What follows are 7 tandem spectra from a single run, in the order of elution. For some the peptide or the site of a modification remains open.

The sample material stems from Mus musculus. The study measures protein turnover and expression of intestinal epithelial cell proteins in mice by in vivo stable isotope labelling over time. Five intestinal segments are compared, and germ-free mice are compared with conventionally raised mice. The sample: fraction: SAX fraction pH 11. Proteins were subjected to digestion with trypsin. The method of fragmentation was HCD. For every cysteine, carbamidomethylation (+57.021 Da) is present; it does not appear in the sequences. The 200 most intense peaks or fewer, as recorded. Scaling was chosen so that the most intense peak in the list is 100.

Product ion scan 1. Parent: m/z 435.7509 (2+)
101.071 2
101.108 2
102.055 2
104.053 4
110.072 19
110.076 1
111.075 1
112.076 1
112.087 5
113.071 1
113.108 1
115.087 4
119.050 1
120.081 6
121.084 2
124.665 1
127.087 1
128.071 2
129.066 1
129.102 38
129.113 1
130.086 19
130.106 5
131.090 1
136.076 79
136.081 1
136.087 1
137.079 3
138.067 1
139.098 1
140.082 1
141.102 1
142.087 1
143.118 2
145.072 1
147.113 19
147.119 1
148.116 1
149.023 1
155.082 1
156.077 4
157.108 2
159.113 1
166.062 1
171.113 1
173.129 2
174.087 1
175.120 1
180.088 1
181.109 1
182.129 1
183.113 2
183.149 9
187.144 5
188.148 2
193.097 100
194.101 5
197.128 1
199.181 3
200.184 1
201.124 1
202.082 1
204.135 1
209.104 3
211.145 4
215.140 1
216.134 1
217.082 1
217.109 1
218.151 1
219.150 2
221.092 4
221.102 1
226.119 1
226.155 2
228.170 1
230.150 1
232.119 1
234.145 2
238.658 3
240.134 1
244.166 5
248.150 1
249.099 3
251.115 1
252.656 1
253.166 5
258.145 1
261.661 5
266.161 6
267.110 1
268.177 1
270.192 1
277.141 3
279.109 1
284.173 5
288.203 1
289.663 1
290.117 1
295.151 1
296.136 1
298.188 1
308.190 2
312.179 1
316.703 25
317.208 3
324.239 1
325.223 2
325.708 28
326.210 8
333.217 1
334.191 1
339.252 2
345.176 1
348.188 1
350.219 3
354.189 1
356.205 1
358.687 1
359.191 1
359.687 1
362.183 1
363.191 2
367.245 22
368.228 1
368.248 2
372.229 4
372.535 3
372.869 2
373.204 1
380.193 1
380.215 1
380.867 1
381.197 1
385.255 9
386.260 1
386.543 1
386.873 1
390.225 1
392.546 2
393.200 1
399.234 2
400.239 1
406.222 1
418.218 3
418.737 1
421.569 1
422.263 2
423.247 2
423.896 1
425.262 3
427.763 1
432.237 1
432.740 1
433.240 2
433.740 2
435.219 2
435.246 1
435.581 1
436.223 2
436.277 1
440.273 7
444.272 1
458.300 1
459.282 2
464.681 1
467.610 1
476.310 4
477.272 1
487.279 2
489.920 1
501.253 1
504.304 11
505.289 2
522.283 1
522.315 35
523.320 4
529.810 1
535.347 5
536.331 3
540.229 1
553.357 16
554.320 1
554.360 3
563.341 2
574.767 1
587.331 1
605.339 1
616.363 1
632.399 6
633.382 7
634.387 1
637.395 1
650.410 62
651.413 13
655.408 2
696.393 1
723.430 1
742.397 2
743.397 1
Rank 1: GYPLRHK - 0.90
Modified residues: none | Molecular formula: C40H63N13O9 | Calculated monoisotopic mass: 869.4872 Da | Bond coverage: 5 of 6 | Source protein: Propionyl-CoA carboxylase alpha chain, mitochondrial (Pcca, Q91ZA3) | Position in protein: 375-381 | Taxon: Mus musculus | Neutral mass: 869.487 Da
Annotated peaks: [(147.113, "y1"), (284.173, "y2"), (440.273, "y3"), (553.357, "y4"), (650.410, "y5"), (325.708, "y5++"), (221.092, "b2"), (587.331, "b5"), (129.102, "y1-H2O"), (130.086, "y1-NH3"), (266.161, "y2-H2O"), (422.263, "y3-H2O"), (423.247, "y3-NH3"), (535.347, "y4-H2O"), (536.331, "y4-NH3"), (633.382, "y5-NH3"), (354.189, "b6-NH3++"), (193.097, "a2"), (183.149, "PL-CO internal"), (211.145, "PL internal"), (270.192, "LR internal"), (367.245, "PLR internal"), (504.304, "PLRH internal"), (101.108, "K immonium"), (110.072, "H immonium"), (112.087, "R-NH3 immonium"), (129.113, "R immonium"), (136.076, "Y immonium"), (111.075, "H immonium M+1"), (130.106, "y1-H2O M+1"), (131.090, "y1-NH3 M+1"), (137.079, "Y immonium M+1"), (148.116, "y1 M+1"), (194.101, "a2 M+1"), (326.210, "y5++ M+1"), (368.248, "PLR internal M+1"), (554.360, "y4 M+1"), (634.387, "y5-NH3 M+1"), (651.413, "y5 M+1")]

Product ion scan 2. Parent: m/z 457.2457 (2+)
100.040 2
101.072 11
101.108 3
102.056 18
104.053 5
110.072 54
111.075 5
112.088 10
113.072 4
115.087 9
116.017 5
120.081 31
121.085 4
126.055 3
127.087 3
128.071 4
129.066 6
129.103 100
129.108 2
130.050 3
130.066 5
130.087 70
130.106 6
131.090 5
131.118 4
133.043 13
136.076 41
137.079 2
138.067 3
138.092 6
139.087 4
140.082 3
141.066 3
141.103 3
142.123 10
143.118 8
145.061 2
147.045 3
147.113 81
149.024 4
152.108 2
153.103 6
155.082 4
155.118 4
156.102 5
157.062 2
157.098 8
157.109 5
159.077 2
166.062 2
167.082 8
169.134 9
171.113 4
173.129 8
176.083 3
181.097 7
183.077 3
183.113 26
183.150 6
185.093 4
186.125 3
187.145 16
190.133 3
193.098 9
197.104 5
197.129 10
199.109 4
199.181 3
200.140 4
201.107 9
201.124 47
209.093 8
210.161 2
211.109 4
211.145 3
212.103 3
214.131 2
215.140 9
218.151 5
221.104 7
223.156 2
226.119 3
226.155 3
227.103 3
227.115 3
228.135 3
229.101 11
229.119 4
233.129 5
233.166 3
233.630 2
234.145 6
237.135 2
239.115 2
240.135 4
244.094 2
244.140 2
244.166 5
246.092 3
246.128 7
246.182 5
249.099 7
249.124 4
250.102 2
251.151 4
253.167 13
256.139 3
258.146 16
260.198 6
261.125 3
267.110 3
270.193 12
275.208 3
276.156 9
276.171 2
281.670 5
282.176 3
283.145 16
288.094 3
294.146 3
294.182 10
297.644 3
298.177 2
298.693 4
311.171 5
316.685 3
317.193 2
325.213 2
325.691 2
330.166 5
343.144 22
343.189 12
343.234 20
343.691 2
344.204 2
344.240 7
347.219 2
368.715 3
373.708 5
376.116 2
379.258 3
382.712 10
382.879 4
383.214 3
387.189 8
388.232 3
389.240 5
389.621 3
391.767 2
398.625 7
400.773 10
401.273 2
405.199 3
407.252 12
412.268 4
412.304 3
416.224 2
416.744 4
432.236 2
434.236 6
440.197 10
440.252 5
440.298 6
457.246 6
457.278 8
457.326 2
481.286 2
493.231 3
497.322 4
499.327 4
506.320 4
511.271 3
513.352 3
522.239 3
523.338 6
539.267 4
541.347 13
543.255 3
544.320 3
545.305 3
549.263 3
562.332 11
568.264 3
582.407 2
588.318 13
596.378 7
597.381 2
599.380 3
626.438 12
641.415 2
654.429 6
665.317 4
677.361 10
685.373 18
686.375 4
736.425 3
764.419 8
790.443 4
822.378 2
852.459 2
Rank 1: EVPMNPVK - 0.75
Neutral mass: 912.477 Da
Annotated peaks: [(147.113, "y1"), (246.182, "y2"), (343.234, "y3"), (588.318, "y5"), (685.373, "y6"), (343.189, "y6++"), (229.119, "b2"), (129.103, "y1-H2O"), (130.087, "y1-NH3"), (440.252, "y4-NH3"), (211.109, "b2-H2O"), (102.056, "a1"), (201.124, "a2"), (298.177, "a3"), (457.246, "parent++"), (311.171, "NPV internal"), (343.144, "PMN internal"), (440.197, "PMNP internal"), (539.267, "PMNPV internal"), (101.108, "K immonium"), (104.053, "M immonium"), (131.090, "y1-NH3 M+1"), (343.691, "y6++ M+1"), (344.240, "y3 M+1"), (686.375, "y6 M+1")]

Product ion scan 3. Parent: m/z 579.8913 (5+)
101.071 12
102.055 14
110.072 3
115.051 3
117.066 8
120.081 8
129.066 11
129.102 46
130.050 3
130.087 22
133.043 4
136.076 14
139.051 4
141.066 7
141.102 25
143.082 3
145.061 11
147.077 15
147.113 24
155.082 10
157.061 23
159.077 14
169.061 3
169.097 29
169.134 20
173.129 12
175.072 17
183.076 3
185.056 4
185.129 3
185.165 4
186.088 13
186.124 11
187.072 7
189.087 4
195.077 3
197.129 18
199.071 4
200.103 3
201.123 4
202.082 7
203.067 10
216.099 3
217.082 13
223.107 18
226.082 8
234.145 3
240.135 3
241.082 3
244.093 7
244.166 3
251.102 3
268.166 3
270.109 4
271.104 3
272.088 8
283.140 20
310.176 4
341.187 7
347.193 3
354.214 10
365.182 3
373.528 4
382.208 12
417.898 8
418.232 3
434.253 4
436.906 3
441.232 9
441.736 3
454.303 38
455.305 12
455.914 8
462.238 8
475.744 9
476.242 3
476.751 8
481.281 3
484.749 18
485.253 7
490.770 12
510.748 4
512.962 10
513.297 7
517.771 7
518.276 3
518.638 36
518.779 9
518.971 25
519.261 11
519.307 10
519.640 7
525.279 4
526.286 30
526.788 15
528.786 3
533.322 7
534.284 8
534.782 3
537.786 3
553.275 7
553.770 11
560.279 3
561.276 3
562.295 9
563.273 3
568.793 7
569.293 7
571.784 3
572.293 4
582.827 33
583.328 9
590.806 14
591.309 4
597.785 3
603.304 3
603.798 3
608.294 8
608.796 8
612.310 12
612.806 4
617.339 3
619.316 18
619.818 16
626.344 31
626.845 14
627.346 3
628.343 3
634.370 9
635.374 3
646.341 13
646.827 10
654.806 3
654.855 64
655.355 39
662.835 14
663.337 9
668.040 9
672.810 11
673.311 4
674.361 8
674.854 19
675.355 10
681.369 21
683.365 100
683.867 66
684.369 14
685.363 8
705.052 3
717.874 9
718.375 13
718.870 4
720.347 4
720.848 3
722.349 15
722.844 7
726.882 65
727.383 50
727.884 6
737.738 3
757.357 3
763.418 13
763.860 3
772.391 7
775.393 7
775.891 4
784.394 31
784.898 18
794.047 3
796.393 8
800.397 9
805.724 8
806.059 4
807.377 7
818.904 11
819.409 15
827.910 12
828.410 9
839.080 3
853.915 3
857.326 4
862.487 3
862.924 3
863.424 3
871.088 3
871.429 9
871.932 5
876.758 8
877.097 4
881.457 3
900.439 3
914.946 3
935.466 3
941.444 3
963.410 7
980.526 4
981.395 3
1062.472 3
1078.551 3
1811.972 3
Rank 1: unknown
Neutral mass: 2894.420 Da

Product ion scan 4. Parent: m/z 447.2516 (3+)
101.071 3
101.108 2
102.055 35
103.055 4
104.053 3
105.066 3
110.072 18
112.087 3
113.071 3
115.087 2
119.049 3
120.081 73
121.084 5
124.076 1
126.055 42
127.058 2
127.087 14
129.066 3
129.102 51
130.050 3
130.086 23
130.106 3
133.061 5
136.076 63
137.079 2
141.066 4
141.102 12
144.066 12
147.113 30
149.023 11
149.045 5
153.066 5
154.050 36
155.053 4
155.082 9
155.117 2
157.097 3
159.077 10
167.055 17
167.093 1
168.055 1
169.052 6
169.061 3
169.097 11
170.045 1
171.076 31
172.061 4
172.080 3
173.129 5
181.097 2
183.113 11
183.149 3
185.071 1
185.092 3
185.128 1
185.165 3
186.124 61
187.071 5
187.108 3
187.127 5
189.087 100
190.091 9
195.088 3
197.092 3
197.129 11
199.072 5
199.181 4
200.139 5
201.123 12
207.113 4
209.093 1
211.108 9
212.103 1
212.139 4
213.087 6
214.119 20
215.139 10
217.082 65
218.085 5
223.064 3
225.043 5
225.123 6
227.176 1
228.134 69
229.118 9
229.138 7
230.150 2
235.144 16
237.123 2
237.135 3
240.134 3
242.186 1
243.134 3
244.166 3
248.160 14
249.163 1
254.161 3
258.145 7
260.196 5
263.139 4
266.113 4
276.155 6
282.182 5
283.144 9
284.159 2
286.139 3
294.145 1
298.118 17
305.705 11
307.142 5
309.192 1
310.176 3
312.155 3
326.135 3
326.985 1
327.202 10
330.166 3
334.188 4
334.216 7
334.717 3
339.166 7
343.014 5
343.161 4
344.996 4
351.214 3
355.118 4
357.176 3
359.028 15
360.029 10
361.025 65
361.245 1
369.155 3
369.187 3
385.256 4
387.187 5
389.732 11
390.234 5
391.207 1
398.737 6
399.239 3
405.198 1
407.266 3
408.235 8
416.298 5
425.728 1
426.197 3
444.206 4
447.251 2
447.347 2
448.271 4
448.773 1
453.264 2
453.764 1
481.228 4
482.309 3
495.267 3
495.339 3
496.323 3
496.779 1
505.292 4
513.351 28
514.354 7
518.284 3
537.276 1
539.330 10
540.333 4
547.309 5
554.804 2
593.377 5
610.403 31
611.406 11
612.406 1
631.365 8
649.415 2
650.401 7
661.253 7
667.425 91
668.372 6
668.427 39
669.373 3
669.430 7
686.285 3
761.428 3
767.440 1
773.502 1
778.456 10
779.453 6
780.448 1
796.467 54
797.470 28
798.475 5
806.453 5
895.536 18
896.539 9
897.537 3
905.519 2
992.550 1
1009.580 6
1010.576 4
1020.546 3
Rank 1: not identified
Neutral mass: 1338.733 Da

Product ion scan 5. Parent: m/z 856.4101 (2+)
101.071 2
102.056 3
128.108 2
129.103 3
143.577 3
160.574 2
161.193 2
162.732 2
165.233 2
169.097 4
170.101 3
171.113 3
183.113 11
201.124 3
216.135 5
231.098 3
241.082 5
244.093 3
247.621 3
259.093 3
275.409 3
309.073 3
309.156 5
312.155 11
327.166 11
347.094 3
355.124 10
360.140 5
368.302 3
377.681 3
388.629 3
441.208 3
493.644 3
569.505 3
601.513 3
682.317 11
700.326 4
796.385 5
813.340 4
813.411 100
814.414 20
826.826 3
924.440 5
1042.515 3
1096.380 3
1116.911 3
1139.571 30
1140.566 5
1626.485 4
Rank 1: VTEENPTQPPSREDL - 0.90
Modified residues: none | Molecular formula: C71H114N20O29 | Calculated monoisotopic mass: 1710.8061 Da | Bond coverage: 4 of 14 | Source protein: Protein disulfide isomerase Creld2 (Creld2, Q9CYA0) | Position in protein: 336-350 | Taxon: Mus musculus | Neutral mass: 1710.806 Da
Annotated peaks: [(813.411, "y7"), (1042.515, "y9"), (1139.571, "y10"), (201.124, "b2"), (796.385, "y7-NH3"), (924.440, "y8-NH3"), (183.113, "b2-H2O"), (312.155, "b3-H2O"), (231.098, "TE internal"), (241.082, "EE-H2O internal"), (244.093, "EN internal"), (259.093, "EE internal"), (309.156, "PTQ-H2O internal"), (327.166, "PTQ internal"), (360.140, "TEE internal"), (441.208, "NPTQ internal"), (682.317, "PPSRED internal"), (101.071, "Q immonium"), (102.056, "E immonium"), (814.414, "y7 M+1"), (1140.566, "y10 M+1")]

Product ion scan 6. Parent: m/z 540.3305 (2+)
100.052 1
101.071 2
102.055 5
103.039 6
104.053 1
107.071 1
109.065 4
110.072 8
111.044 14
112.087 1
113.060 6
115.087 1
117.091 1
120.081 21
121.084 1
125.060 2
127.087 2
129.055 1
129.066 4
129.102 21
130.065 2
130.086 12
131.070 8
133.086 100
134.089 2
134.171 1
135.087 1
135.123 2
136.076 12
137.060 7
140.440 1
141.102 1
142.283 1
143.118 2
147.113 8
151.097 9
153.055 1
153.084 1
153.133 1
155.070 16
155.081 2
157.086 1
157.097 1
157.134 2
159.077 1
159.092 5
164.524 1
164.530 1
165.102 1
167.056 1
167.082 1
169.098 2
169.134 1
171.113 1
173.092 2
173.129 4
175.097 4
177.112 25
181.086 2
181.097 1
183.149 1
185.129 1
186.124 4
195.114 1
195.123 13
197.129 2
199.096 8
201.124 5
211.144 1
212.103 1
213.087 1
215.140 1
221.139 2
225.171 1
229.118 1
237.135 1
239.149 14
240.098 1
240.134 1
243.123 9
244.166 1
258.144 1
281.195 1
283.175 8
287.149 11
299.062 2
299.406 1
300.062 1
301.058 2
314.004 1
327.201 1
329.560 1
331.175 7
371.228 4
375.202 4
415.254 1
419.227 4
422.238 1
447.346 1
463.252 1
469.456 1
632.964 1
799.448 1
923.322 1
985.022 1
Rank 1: not identified
Neutral mass: 1078.646 Da

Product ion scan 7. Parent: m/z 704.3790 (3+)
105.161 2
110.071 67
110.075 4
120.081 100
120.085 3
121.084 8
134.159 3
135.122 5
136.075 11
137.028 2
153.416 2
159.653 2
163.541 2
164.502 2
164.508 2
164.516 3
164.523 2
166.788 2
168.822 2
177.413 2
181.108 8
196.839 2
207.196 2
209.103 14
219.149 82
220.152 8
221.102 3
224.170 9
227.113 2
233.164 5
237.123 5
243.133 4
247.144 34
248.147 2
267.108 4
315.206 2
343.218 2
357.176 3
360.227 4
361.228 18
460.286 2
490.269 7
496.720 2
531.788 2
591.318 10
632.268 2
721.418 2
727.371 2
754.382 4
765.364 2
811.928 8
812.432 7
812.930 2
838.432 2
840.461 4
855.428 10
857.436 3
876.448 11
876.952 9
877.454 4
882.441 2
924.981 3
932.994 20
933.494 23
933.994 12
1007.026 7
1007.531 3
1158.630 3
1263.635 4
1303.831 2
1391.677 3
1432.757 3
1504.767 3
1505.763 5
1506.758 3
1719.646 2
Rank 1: no peptide assigned
Neutral mass: 2110.115 Da